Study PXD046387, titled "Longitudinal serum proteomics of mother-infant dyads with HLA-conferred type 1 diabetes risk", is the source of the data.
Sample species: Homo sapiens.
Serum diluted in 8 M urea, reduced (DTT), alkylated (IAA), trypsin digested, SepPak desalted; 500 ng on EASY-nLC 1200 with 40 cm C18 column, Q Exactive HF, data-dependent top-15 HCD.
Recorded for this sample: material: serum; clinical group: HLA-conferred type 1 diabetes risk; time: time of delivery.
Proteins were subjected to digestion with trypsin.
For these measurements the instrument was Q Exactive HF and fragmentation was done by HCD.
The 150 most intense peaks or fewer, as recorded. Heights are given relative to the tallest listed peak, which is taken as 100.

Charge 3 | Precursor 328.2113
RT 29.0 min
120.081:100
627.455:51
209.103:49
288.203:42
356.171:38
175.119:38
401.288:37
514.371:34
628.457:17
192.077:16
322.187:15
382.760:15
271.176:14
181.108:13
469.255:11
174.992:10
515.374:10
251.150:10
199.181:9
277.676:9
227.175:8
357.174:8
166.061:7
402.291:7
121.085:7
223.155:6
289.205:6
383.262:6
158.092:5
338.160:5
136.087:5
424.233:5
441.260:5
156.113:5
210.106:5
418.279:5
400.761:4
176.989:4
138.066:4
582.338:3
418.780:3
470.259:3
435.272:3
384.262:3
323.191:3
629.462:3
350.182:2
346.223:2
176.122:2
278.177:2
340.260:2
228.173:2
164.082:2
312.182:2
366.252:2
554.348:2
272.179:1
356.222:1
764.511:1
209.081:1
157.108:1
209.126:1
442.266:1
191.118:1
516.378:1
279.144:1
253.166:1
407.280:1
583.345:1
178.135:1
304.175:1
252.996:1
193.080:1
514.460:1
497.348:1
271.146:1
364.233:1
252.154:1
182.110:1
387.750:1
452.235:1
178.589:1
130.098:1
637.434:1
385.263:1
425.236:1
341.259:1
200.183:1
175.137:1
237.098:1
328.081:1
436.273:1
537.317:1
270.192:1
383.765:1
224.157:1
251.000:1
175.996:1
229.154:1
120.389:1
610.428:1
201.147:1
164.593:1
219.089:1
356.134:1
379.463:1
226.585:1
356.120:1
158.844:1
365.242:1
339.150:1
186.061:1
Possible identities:
1. FAHLLILR, 99%
Elemental formula: C48H79N13O9
Mass error: -0.3 ppm
Matched intensity: 84%
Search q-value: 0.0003
From protein: Alpha-1-acid glycoprotein 1 (ORM1, P02763)
Organism: Homo sapiens
Observed mass: 981.612 Da
Marked peaks: F immonium (120.081), F immonium+i (121.085), y1-18 (157.108), y1-17 (158.092), y1 (175.119), y1+i (176.122), b3^2 (178.589), internal-AH-28 (181.108), internal-AH-28+i (182.110), a2 (191.118), internal-LL-28 (199.181), internal-LL-28+i (200.183), y3^2 (201.147), internal-AH (209.103), internal-AH+i (210.106), internal-HL-28 (223.155), internal-HL-28+i (224.157), internal-LL (227.175), internal-HL (251.150), internal-HL+i (252.154), y2-18 (270.192), y2-17 (271.176), y2-17+i (272.179), y2 (288.203), y2+i (289.205), internal-AHL (322.187), internal-AHL+i (323.191), b3-18 (338.160), internal-LLI (340.260), b3 (356.171), b3+i (357.174), internal-HLL (364.233), y6^2 (382.760), y6^2+i (383.262), y6^2+2i (383.765), y3 (401.288), y3+i (402.291), y7^2 (418.279), y7^2+i (418.780), internal-AHLL (435.272), internal-AHLL+i (436.273), a4 (441.260), a4+i (442.266), b4 (469.255), b4+i (470.259), y4-17 (497.348), y4 (514.371), y4+i (515.374), y4+2i (516.378), a5 (554.348), b5 (582.338), b5+i (583.345), y5-17 (610.428), y5 (627.455), y5+i (628.457), y5+2i (629.462), y6 (764.511)